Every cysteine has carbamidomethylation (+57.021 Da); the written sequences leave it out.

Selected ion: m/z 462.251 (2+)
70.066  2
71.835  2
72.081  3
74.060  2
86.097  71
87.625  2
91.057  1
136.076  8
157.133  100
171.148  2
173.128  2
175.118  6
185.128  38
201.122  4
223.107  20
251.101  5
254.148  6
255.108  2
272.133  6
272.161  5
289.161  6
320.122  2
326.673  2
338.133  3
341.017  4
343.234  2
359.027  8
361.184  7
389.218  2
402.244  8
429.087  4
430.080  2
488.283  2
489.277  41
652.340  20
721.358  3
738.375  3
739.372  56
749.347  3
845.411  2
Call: ALSYSINR - 0.99
Chemical formula: C40H66N12O13
Share of listed intensity explained: 90%
Bonds covered: 6 of 7
Species: Bacillus atrophaeus
Precursor neutral mass: 922.487 Da
Order taken from the database: A1-L2
Peak annotations:
175.118 → y1
289.161 → y2
402.244 → y3
489.277 → y4
652.340 → y5
326.673 → y5²⁺
739.372 → y6
185.128 → b2
272.161 → b3
272.133 → y2-NH3
721.358 → y6-H2O
361.184 → y6-H2O²⁺
254.148 → b3-H2O
157.133 → a2
173.128 → int LS-CO
201.122 → int LS
223.107 → int SY-CO
251.101 → int SY
320.122 → int SYS-H2O
338.133 → int SYS
86.097 → imm. L/I
136.076 → imm. Y

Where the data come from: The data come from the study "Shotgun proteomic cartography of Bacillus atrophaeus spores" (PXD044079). The sample material stems from Bacillus atrophaeus ATCC 9372. Experimental condition: strain: ATCC 9372; material: spores; extract: SDS-PAGE single band, trypsin digest. The peptides result from digestion with trypsin. Spectra were acquired on Q Exactive HF.